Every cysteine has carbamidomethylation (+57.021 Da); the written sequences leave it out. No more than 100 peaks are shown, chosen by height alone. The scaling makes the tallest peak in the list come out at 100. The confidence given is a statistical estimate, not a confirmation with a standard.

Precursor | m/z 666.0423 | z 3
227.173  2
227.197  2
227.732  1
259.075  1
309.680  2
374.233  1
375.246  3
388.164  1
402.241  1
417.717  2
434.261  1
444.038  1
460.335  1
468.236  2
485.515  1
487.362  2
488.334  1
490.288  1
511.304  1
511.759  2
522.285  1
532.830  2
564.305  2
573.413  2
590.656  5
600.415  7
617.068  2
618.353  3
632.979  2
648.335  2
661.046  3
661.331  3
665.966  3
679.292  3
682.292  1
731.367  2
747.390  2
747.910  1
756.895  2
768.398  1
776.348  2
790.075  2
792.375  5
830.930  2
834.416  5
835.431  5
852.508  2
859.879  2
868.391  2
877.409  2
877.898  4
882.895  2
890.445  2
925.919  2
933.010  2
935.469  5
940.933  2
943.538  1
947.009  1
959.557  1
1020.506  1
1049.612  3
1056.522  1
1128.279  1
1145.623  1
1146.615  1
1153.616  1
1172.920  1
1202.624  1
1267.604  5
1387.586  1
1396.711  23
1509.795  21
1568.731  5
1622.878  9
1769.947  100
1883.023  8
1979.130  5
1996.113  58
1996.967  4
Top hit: LLFILGHGPLTSEQK(hib)EK
Confidence: 85%
Runners-up: something else [15%]
Modified residues: hydroxyisobutyrylation on K15; Molecular formula: C92H150N22O27; Precursor error: +0.5 ppm; Explained intensity: 69%; Backbone bonds with an ion: 12 of 16; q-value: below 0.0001; Protein: Odorant-binding protein 1a (Obp1a, Q9D3H2); Residues: 121-137; Precursor neutral mass: 1995.105 Da; Order not shown by the fragments: G6-H7, P9-L10, K15-K17
What each peak is: 227.173 is b2 | 309.680 is y4^2 | 417.717 is y6^2 | 468.236 is y7^2 | 490.288 is y3 | 564.305 is y9-18^2 | 590.656 is y15^3 | 600.415 is b5 | 618.353 is y4 | 747.390 is y5 | 834.416 is y6 | 933.010 is y16-18^2 | 935.469 is y7 | 1145.623 is y9 | 1202.624 is y10 | 1396.711 is y12 | 1509.795 is y13 | 1622.878 is y14 | 1769.947 is y15 | 1883.023 is y16 | 1996.113 is prec

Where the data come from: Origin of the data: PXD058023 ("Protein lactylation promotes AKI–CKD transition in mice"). The sample was prepared from Mus musculus. Experimental condition: material: kidney. Enzyme: trypsin. Spectrometer: timsTOF Pro. Multiply charged fragments may be listed at their singly charged m/z, since the data were charge-deconvoluted.